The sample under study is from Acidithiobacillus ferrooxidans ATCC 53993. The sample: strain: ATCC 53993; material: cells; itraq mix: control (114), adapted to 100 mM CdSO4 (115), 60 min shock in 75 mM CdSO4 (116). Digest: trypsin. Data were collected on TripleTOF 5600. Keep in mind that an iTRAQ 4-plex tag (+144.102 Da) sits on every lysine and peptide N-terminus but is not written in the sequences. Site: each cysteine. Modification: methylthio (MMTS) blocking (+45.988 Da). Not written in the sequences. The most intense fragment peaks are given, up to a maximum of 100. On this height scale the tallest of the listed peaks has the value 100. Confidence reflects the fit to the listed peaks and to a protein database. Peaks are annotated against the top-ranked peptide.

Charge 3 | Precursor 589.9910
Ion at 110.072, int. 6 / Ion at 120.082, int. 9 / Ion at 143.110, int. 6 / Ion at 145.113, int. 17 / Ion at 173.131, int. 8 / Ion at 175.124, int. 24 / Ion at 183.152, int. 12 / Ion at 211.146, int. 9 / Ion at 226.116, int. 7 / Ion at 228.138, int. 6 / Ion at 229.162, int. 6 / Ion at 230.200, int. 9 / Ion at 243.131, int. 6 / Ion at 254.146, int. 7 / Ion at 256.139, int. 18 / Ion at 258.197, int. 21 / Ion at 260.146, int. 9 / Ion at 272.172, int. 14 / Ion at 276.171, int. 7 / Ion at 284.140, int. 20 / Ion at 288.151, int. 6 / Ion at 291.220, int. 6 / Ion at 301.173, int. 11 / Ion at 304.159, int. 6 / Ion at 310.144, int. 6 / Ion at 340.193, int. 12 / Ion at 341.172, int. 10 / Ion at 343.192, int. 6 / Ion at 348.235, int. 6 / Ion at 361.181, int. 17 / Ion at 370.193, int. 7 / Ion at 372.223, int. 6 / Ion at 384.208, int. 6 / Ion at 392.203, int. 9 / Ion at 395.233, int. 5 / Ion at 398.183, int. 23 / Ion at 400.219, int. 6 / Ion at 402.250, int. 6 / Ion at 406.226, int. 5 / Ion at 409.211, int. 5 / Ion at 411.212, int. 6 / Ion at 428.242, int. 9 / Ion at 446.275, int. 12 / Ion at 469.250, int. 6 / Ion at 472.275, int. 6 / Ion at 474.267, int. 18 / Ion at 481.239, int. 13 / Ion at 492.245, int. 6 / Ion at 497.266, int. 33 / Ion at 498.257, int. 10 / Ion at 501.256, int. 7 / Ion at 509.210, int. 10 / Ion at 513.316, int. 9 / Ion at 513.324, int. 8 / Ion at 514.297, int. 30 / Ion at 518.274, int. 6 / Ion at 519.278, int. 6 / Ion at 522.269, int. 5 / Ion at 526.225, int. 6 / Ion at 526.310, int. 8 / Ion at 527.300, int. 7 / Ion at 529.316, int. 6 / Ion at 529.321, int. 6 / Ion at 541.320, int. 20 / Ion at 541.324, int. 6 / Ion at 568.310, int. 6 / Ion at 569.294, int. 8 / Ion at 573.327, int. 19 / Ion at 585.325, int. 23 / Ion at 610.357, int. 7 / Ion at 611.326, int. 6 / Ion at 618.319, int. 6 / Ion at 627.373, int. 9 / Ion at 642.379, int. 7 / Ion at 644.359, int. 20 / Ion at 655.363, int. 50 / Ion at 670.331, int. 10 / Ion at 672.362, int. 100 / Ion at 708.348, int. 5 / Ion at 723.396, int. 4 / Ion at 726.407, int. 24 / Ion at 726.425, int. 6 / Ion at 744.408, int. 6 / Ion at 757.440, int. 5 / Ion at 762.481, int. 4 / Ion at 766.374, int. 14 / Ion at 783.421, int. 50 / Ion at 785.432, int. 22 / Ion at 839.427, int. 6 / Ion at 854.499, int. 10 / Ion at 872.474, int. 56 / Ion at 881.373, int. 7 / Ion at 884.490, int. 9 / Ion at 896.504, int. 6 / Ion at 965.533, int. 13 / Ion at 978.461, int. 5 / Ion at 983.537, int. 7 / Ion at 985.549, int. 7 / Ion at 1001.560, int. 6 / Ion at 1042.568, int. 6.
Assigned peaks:
ion	m/z
y2	304.159
y4	514.297
y5	585.325
y6	672.362
y7	785.432
y8	872.474
y9	985.549
y10	1042.568
b1	258.197
b3	541.324
b4	655.363
b5	726.407
b6	783.421
b7	896.504
b8	983.537
y3-NH3	400.219
y4-NH3	497.266
y5-NH3	568.310
b8-H2O	965.533
a1	230.200
a3	513.324
a4	627.373
parent 2+	884.490
internal SIS	288.151
ID: LPWNAGLSISAPIER (confidence 99%)
Modifications: only the fixed ones | Mass error: -16.3 ppm | Intensity explained: 43% | Backbone bonds with an ion: 11 of 14 | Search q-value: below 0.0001 | Protein match: IclR family transcriptional regulator (DN052_07845, A0A2W1K310)